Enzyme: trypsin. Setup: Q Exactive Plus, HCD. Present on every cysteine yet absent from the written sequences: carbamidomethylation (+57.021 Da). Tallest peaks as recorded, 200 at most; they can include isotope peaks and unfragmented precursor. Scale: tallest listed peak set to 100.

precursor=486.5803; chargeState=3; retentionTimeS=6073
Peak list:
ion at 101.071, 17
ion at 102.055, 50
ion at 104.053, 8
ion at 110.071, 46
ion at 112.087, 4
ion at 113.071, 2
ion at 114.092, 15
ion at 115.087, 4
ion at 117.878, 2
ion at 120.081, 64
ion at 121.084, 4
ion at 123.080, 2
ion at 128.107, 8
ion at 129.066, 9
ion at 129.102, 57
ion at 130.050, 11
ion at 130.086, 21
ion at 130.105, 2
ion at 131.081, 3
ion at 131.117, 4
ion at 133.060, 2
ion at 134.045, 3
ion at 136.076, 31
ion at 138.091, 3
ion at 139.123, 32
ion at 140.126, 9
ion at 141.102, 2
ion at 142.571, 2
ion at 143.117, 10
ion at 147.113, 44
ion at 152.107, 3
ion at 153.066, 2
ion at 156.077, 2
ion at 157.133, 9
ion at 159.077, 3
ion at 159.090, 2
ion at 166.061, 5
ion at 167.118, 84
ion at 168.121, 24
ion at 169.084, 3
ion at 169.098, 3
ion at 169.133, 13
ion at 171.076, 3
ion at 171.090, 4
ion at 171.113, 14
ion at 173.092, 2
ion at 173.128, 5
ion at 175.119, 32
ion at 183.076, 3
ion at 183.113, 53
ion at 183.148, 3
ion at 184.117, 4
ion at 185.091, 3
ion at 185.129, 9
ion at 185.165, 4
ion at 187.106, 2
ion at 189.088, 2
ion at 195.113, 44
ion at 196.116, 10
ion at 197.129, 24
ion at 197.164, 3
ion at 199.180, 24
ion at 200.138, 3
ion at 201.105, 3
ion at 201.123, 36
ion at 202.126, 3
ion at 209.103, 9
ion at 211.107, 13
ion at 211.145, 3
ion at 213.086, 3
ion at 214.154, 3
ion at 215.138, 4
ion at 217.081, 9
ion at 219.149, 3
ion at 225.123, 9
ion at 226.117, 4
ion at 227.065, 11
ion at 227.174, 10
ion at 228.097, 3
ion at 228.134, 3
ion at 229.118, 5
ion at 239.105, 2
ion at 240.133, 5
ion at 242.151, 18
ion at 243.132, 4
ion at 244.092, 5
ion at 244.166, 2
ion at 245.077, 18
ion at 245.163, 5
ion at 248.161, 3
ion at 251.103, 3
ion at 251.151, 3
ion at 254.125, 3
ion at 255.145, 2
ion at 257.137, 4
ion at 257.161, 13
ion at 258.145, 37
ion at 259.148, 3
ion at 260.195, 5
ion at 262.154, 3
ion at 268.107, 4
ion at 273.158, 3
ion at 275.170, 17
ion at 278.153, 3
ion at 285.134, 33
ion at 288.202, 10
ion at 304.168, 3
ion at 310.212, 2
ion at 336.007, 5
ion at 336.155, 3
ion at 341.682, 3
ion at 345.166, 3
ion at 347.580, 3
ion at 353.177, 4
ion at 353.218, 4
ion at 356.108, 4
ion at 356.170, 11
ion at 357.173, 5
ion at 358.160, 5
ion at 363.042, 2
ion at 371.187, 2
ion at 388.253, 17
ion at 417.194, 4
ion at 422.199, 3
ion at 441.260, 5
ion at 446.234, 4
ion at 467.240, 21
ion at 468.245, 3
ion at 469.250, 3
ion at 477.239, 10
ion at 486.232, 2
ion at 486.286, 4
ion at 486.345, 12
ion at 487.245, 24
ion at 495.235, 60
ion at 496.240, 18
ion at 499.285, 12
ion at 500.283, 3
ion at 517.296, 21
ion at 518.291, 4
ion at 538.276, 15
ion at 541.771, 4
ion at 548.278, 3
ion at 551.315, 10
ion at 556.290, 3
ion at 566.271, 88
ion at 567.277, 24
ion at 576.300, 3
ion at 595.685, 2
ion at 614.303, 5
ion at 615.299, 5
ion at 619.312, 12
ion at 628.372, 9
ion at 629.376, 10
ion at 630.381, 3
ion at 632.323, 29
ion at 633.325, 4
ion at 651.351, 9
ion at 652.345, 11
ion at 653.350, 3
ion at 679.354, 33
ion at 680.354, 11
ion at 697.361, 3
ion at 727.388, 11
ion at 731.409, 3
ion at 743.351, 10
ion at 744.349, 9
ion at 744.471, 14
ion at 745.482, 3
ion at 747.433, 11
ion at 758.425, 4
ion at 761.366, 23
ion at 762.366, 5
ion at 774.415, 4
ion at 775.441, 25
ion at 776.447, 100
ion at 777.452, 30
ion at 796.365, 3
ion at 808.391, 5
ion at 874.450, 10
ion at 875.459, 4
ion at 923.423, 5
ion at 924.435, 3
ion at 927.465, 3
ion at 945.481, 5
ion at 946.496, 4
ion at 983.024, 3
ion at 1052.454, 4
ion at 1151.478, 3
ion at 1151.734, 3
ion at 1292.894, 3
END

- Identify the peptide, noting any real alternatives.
  EVFHALEDELQK
Confidence in the match: 0.99

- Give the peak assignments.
  - 101.071: Q immonium
- 102.055: a1
- 110.071: H immonium
- 120.081: F immonium
- 121.084: F immonium 13C
- 129.102: y1-H2O
- 130.086: y1-NH3
- 130.105: y1-H2O 13C
- 138.091: y2²⁺
- 147.113: y1
- 201.123: a2
- 202.126: a2 13C
- 211.107: b2-H2O
- 229.118: b2
- 257.161: y2-H2O
- 258.145: y2-NH3
- 259.148: y2-NH3 13C
- 275.170: y2
- 356.170: int. FHA
- 357.173: int. FHA 13C
- 358.160: int. LED
- 388.253: y3
- 495.235: b4-H2O
- 496.240: b4-H2O 13C
- 499.285: y4-H2O
- 517.296: y4
- 541.771: y9²⁺
- 566.271: b5-H2O
- 567.277: b5-H2O 13C
- 632.323: y5
- 633.325: y5 13C
- 679.354: b6-H2O
- 680.354: b6-H2O 13C
- 697.361: b6
- 743.351: y6-H2O
- 744.349: y6-H2O 13C
- 761.366: y6
- 762.366: y6 13C
- 808.391: b7-H2O
- 874.450: y7
- 875.459: y7 13C
- 923.423: b8-H2O
- 945.481: y8
- 1052.454: b9-H2O

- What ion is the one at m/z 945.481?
  The m/z 945.481 peak is y8, meaning the last 8 residues (ALEDELQK), charge 1+.